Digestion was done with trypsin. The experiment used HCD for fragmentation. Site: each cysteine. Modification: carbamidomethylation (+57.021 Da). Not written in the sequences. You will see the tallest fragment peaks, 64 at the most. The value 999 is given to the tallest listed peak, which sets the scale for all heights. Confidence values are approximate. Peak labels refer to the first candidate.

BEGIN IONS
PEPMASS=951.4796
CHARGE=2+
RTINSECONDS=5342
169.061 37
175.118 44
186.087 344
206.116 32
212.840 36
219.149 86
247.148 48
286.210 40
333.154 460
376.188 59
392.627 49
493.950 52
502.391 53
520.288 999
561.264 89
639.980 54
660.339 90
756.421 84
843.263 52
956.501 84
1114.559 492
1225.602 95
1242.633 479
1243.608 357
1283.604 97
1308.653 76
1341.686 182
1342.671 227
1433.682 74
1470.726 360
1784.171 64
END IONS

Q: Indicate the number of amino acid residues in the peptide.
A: 17 amino acid residues.

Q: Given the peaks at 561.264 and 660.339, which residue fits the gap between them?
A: With a residue mass of 99.068, valine (V) matches the gap of 99.075.

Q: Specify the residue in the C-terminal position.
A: Arginine, R.

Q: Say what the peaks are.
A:
175.118	y1
520.288	y4
756.421	y6
956.501	y8
1114.559	y10
1242.633	y11
1341.686	y12
1470.726	y13
186.087	b2
333.154	b3
561.264	b5
660.339	b6
1283.604	b12
1225.602	y11-NH3
169.061	b2-NH3
376.188	FVE internal

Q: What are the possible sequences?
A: GQFVEVQGTAEHVPFTR (prob. 99%)

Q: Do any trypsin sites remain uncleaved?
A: No missed cleavages.

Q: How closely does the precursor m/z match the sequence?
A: The computed m/z is 951.4789; the error is therefore +0.8 ppm.

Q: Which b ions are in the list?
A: b2, b3, b5, b6 and b12.